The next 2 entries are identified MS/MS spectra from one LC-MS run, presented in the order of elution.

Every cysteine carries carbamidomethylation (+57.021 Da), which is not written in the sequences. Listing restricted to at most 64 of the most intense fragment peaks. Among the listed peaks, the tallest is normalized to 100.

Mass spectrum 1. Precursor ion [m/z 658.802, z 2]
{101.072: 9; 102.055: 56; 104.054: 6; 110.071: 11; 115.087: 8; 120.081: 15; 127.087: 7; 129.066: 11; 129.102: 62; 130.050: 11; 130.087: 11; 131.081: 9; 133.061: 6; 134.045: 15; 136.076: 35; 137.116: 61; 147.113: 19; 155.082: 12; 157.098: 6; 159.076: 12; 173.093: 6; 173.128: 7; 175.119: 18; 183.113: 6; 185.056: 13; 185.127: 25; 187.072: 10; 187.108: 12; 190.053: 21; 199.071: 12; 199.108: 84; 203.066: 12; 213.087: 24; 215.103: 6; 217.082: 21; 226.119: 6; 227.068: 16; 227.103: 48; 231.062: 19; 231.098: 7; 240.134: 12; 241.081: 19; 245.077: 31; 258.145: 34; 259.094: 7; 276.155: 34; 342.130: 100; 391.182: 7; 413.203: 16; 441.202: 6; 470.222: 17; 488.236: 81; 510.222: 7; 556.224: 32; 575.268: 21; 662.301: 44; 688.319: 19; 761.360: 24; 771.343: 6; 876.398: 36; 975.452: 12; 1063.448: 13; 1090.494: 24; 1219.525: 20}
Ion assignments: 147.113 -> y1 +K, 276.155 -> y2 +E, 391.182 -> y3 +D, 488.236 -> y4 +P, 575.268 -> y5 +S, 662.301 -> y6 +S, 761.360 -> y7 +V, 876.398 -> y8 +D, 975.452 -> y9 +V, 1090.494 -> y10 +D, 1219.525 -> y11 +E, 227.103 -> b2 +PE, 342.130 -> b3 +D, 441.202 -> b4 +V, 556.224 -> b5 +D, 129.102 -> y1-18, 130.087 -> y1-17, 258.145 -> y2-18, 470.222 -> y4-18, 199.108 -> a2, 413.203 -> a4, 187.108 -> internal VS, 213.087 -> internal PD, 215.103 -> internal DV, 217.082 -> internal ED-28, 227.068 -> internal ED-18, 245.077 -> internal ED, 102.055 -> immonium E
Possible sequences: {"PEDVDVSSPDEK": 0.99}
Theoretical neutral mass: 1315.5780 Da | From protein: Dystonin (DST, Q03001)

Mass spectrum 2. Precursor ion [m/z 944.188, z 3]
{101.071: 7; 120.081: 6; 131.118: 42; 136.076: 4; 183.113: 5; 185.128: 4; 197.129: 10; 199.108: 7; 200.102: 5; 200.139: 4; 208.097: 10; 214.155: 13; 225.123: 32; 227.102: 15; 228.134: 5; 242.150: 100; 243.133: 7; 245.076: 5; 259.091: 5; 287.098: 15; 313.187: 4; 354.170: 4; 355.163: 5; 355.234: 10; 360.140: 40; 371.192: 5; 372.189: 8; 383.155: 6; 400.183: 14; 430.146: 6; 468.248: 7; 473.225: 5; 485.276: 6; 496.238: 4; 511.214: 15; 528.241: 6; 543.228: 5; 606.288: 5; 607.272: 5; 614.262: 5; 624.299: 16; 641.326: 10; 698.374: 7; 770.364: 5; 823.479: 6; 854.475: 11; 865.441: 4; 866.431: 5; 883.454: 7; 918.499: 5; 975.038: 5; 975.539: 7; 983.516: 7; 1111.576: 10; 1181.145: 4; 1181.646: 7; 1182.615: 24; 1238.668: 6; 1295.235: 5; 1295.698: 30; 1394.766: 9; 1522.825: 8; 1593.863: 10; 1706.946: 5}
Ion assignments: 360.140 -> y3 +PED, 473.225 -> y4 +L, 698.374 -> y6 +PK, 854.475 -> y7 +R, 983.516 -> y8 +E, 1111.576 -> y9 +Q, 1182.615 -> y10 +A, 1295.698 -> y11 +L, 1394.766 -> y12 +V, 1522.825 -> y13 +Q, 1593.863 -> y14 +A, 1706.946 -> y15 +L, 918.499 -> y16^2 +E, 975.038 -> y17^2 +L, 1181.145 -> y21^2, 1238.668 -> y22^2 +N(+0.98), 242.150 -> b2 +LQ, 355.234 -> b3 +L, 641.326 -> b6 +N(+0.98)GN, 245.076 -> y2-18, 225.123 -> b2-17, 624.299 -> b6-17, 865.441 -> b8-17, 214.155 -> a2, 185.128 -> internal LA, 199.108 -> internal PE-28, 200.102 -> internal AQ, 200.139 -> internal NL-28, 227.102 -> internal PE, 228.134 -> internal NL, 243.133 -> internal LE, 287.098 -> internal N(+0.98)GN, 313.187 -> internal LAQ, 371.192 -> internal QLE, 400.183 -> internal LN(+0.98)GN, 101.071 -> immonium Q, 975.539 -> y17^2+i, 1181.646 -> y21^2+i
Possible sequences: {"LQLN(+0.98)GNLQLELAQVLAQERPKLPED": 0.95}
Theoretical neutral mass: 2829.5236 Da | From protein: Fatty acid synthase (FASN, P49327)

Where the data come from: The sample derives from Homo sapiens. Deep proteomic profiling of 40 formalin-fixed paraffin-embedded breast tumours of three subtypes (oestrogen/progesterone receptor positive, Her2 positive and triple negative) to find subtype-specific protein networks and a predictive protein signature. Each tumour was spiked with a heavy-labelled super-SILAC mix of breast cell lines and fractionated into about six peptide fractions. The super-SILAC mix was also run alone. Fragmented using HCD.